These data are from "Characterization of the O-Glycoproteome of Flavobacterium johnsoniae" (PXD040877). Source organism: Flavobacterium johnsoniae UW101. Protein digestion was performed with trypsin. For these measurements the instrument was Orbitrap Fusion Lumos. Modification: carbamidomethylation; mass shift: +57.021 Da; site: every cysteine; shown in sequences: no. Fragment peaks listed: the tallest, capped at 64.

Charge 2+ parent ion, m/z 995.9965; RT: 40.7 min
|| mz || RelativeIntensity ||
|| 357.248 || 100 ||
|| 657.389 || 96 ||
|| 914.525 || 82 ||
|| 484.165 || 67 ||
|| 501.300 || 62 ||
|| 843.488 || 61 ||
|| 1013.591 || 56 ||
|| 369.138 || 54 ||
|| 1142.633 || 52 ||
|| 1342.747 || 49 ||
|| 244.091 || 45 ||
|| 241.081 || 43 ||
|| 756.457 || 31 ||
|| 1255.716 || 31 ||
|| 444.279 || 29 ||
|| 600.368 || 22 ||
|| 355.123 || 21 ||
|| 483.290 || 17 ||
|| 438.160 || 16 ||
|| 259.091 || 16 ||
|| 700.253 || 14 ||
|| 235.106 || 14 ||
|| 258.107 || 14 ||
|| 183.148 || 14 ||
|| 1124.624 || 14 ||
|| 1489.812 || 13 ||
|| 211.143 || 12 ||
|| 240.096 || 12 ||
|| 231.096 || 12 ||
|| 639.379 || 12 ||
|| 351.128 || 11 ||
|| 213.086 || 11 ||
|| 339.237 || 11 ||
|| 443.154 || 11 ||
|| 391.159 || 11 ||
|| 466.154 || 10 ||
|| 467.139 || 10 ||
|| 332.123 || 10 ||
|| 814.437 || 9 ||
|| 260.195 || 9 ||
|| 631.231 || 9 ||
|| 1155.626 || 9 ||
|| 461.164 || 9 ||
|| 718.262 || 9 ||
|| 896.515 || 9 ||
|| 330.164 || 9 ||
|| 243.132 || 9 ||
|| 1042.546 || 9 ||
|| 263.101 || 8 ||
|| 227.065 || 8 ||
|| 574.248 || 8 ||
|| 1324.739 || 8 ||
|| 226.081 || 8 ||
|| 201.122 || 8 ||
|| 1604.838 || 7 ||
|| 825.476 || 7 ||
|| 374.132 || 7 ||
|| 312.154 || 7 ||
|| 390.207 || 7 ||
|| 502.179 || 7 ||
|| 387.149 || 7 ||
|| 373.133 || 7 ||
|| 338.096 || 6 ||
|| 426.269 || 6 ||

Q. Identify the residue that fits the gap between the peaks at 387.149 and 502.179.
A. Observed 115.030, residue mass 115.027, matched to aspartate (D).

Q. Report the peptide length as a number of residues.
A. Length: 19 residues.

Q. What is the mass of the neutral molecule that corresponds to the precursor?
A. The neutral mass is 1989.978 Da, from (m/z − 1.00728) × 2.

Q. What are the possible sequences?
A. EEQDFSLEVASVGVGSPLK
How sure: 0.99

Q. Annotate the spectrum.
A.
internal PL-CO 183.15
internal SL 201.12
internal PL 211.14
a2+ 231.10
internal FS 235.11
internal EQ-H2O 240.10
b2-H2O+ 241.08
internal LE 243.13
internal QD 244.09
internal EQ 258.11
b2+ 259.09
y2+ 260.20
internal DF 263.10
internal SLE-H2O 312.15
internal SLE 330.16
y3-H2O+ 339.24
internal EQD-H2O 355.12
y3+ 357.25
b3-H2O+ 369.14
internal EQD 373.13
b3+ 387.15
internal QDF 391.16
y4-H2O+ 426.27
y4+ 444.28
y5-H2O+ 483.29
b4-H2O+ 484.17
y5+ 501.30
b4+ 502.18
y6+ 600.37
b5-H2O+ 631.23
y7-H2O+ 639.38
y7+ 657.39
b6-H2O+ 718.26
y8+ 756.46
y9-H2O+ 825.48
y9+ 843.49
y10-H2O+ 896.52
y10+ 914.53
y11+ 1013.59
y12-H2O+ 1124.62
y12+ 1142.63
y13+ 1255.72
y14-H2O+ 1324.74
y14+ 1342.75
y15+ 1489.81
y16+ 1604.84

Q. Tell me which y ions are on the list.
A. y2, y3, y4, y5, y6, y7, y8, y9, y10, y11, y12, y13, y14, y15 and y16.